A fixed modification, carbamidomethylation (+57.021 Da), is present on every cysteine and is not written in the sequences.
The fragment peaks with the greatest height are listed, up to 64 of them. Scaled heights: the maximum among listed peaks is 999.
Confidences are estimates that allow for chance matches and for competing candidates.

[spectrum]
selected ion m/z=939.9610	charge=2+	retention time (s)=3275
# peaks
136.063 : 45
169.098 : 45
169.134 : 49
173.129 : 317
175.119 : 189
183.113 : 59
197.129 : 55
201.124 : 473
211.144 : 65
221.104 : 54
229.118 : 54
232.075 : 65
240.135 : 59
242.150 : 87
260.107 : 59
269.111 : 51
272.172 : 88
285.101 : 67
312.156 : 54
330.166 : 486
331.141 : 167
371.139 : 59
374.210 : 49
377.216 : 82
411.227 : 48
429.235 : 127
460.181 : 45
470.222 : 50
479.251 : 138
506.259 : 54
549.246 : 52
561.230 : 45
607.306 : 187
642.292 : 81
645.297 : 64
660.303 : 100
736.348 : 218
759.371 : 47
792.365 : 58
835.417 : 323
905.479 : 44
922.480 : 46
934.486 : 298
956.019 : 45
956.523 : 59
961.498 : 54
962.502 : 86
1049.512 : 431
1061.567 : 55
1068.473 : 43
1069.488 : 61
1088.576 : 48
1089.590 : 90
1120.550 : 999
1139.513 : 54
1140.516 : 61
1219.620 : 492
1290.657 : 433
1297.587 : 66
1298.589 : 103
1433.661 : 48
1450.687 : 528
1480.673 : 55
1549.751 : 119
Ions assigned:
175.119  y1+ +R
377.216  y3+ +TT
506.259  y4+ +E
607.306  y5+ +T
736.348  y6+ +E
835.417  y7+ +V
934.486  y8+ +V
1049.512  y9+ +D
1120.550  y10+ +A
1219.620  y11+ +V
1290.657  y12+ +A
1450.687  y13+ +C
1549.751  y14+ +V
201.124  b2+ +SL
330.166  b3+ +E
429.235  b4+ +V
660.303  b6+ +CA
759.371  b7+ +V
1433.661  y13-NH3+
183.113  b2-H2O+
312.156  b3-H2O+
411.227  b4-H2O+
642.292  b6-H2O+
173.129  a2+
229.118  int EV
232.075  int CA
260.107  int VC
Proposed sequence: SLEVCAVADVVETETTR - 0.99
Mods: only the fixed ones
Elemental formula: C77H131N21O31S
Calculated monoisotopic mass: 1877.9041 Da
Precursor neutral mass: 1877.907 Da
Stretches of unproven order: S1-L2
Likely interfering peptide: AAVAGQVLHVTGGEQVSAAEFFGYYSR, charge 3, m/z 938.80; its peaks: b3+ 242.150, y5+ 645.297, y6+ 792.365, y8+ 1068.473, y9+ 1139.513, y11+ 1297.587

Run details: Species of origin: Frankia alni ACN14a. Conditions of this sample: strain: ACN14a. Protein cleavage by trypsin. Run on Q Exactive.